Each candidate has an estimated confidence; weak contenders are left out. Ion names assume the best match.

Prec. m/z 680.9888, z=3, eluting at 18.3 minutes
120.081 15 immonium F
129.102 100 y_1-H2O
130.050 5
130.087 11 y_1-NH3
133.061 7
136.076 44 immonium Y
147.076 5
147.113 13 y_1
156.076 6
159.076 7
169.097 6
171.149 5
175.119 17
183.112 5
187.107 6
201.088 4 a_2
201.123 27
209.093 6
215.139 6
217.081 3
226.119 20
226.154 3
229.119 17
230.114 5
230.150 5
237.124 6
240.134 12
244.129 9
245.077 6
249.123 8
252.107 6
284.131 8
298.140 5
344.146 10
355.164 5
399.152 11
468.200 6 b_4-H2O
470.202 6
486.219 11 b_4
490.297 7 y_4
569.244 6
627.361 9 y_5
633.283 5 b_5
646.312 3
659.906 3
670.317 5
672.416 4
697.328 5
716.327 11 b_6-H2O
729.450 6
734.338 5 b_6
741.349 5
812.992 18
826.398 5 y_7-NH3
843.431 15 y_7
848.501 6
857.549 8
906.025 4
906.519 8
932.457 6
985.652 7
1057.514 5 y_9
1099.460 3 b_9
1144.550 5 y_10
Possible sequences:
  [Acetyl]-ADKEFTYSDVSEHNTKK: almost certain, 99%
Formula: C88H133N23O33
Calculated monoisotopic mass: 2039.9436 Da
Intensity explained: 44%
Cleavages seen: 10 of 16
Protein match: Cytochrome b5 (AA0117_g6674, A0A177D7W4)
Location: 2-18
Precursor neutral mass: 2039.945 Da
Residues the ladder does not order: A1-E4, S11-E12, N14-K16

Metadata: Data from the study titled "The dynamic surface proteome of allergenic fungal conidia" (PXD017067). The sample: organism: Alternaria alternata; material: resting conidia. The protease here was trypsin. The instrument in this experiment was Q Exactive.